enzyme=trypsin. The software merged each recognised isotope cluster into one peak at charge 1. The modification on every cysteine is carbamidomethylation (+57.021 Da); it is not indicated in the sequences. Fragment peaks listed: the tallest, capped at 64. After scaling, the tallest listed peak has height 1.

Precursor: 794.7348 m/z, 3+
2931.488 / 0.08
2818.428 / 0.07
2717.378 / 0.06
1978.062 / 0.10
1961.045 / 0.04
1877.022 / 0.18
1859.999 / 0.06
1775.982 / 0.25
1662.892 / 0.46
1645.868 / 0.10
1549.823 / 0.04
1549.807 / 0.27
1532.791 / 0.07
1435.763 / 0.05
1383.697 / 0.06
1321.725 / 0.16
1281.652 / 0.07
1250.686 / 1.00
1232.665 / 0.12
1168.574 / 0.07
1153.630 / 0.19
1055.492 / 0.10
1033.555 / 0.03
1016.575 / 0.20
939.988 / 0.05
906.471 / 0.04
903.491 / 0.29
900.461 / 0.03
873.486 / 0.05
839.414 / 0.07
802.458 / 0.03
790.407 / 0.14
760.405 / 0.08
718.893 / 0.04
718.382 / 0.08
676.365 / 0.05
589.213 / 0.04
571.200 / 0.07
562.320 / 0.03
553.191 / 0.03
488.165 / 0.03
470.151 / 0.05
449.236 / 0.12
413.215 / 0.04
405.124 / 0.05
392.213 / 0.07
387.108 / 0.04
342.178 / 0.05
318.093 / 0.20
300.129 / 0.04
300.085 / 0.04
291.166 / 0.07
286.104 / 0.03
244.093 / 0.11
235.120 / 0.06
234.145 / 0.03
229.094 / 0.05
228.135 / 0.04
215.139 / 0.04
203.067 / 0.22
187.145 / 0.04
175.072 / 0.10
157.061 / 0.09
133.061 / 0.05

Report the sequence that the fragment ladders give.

Precursor (3+) at m/z 794.7348: neutral mass 2381.183 Da.

With water plus a proton (19.018) as the starting point, the y ladder from the C-terminus reads:
y2 234.145: +215.127 = possibly K + S
y3 291.166: +57.021 = G
y4 392.213: +101.047 = T
y5 449.236: +57.023 = G
y6 562.320: +113.084 = L/I
y7 676.365: +114.045 = N
y8 790.407: +114.042 = N
y9 903.491: +113.084 = L/I
y10 1016.575: +113.084 = L/I
y11 1153.630: +137.055 = H
y12 1250.686: +97.056 = P
y13 1321.725: +71.039 = A
y14 1435.763: +114.038 = N
y15 1549.807: +114.044 = N
y16 1662.892: +113.085 = L/I
y17 1775.982: +113.090 = L/I
y18 1877.022: +101.040 = T
y19 1978.062: +101.040 = T
Remainder from the last y ion to MH+: 404.13 = a gap that this step does not resolve

b ladder, starting at 1.007 for a proton, read from the N-terminus:
b2 203.067: +202.060 = possibly A + M, or D + S
b3 318.093: +115.026 = D
b4 405.124: +87.031 = S

These singly charged ions give only part of the sequence: [gap 202.060]DSTTLLNNAPHLLNNLGTG[gap 215.127]. Mass does not tell L from I, so L stands for either.

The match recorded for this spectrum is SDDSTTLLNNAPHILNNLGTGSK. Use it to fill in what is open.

- SD: calculated 202.059, observed 202.060
- SK: calculated 215.127, observed 215.127
Calculated mass 2381.182 Da; observed 2381.183 Da.

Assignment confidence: 0.99
Peak identities: 234.145 [y2 +SK], 291.166 [y3 +G], 392.213 [y4 +T], 449.236 [y5 +G], 562.320 [y6 +L], 676.365 [y7 +N], 790.407 [y8 +N], 903.491 [y9 +L], 1016.575 [y10 +I], 1153.630 [y11 +H], 1250.686 [y12 +P], 1321.725 [y13 +A], 1435.763 [y14 +N], 718.382 [y14++], 1549.807 [y15 +N], 1662.892 [y16 +L], 1775.982 [y17 +L], 1877.022 [y18 +T], 1978.062 [y19 +T], 203.067 [b2 +SD], 318.093 [b3 +D], 405.124 [b4 +S], 1232.665 [y12-H2O], 1532.791 [y15-NH3], 1645.868 [y16-NH3], 1859.999 [y18-NH3], 1961.045 [y19-NH3], 300.085 [b3-H2O], 488.165 [b5-H2O], 589.213 [b6-H2O], 175.072 [a2], 187.145 [internal TL-CO], 215.139 [internal TL], 228.135 [internal LN], 229.094 [internal NN], 235.120 [internal PH], 300.129 [internal NNA], 342.178 [internal LNN], 413.215 [internal LNNA]